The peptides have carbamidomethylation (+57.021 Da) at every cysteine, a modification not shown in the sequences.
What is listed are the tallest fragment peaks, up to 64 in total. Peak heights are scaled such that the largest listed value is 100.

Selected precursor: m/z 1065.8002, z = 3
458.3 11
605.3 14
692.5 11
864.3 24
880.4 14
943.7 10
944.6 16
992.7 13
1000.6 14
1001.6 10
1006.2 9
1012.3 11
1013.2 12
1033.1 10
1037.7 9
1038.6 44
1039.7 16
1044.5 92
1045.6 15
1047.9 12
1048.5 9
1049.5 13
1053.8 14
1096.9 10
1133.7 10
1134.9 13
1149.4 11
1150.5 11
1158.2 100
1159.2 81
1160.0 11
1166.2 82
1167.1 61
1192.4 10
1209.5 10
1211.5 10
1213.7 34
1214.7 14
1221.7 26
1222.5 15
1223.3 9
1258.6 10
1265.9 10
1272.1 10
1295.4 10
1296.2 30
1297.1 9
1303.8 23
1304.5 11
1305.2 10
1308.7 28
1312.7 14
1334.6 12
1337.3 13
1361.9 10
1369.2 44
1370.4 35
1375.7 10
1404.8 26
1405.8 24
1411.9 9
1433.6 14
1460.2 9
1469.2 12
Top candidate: CPEAM[Oxidation]FQPSFLGMESSGIHETSYNSIMK as its M+1 isotope - 80% / CPEAM[Oxidation]FQPSFLGMESSGIHETSYN[Deamidated]SIMK - 5%
Neutral mass: 3194.379 Da (M+1 peak)
Assignments under the best match: 1158.2 [y21++], 1369.2 [y24++], 1404.8 [y25++], 1222.5 [y22++], 880.4 [b7], 992.7 [y18++], 1469.2 [y26++], 1012.3 [y27+++], 458.3 [b4], 1304.5 [y11-H2O], 1192.4 [y10-NH3], 1211.5 [b10], 1209.5 [y10]

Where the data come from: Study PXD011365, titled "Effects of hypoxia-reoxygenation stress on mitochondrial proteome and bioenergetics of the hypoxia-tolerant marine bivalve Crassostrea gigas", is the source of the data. The biological source of the sample is Magallana gigas. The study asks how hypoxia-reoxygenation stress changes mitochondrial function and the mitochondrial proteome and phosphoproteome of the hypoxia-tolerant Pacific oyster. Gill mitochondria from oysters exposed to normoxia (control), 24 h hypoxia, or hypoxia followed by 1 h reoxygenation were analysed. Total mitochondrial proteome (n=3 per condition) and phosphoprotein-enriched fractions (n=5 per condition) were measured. Sample details: material: gill mitochondria; extract: phosphoprotein-enriched mitochondrial proteins. Enzyme used for proteolysis: trypsin. Fragment masses are of low resolution, good to about 0.5 m/z.